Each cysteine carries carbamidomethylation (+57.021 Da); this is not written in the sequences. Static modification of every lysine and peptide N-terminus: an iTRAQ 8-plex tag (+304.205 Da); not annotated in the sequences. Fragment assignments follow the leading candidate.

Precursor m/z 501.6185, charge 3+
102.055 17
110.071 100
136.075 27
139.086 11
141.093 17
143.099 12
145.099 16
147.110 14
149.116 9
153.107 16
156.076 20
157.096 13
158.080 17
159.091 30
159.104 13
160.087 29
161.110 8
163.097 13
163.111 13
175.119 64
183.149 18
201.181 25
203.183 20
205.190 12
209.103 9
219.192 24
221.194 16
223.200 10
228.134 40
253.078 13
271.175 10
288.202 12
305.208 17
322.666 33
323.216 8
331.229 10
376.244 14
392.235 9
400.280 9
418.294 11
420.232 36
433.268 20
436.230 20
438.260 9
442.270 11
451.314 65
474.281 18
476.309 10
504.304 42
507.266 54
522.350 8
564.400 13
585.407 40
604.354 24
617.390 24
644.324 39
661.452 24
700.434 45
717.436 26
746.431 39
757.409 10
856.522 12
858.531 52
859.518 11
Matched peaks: y1 +R 175.119, y3 +FN 436.230, y4 +A 507.266, y5 +H 644.324, y5++ 322.666, y6 +I 757.409, b1 +A 376.244, b2 +G 433.268, b3 +A 504.304, b4 +L 617.390, b5 +E 746.431, b6 +I 859.518, a3 476.309, immonium E 102.055, immonium H 110.071
Top hit: AGALEIHAFNR, probability 99%
Modified residues: only the fixed ones | Elemental formula: C60[13C]7H107N20[15N]O18 | Monoisotopic mass: 1501.8308 Da | Intensity explained: 35% | Cleavages seen: 9 of 10 | Peptide ends: one end was not made by the enzyme

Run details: Biological source: Penaeus vannamei. Experimental condition: material: hepatopancreas; treatment: white spot syndrome virus infection; time: 12 h post infection. Digestion enzyme: trypsin. Instrument = Q Exactive HF.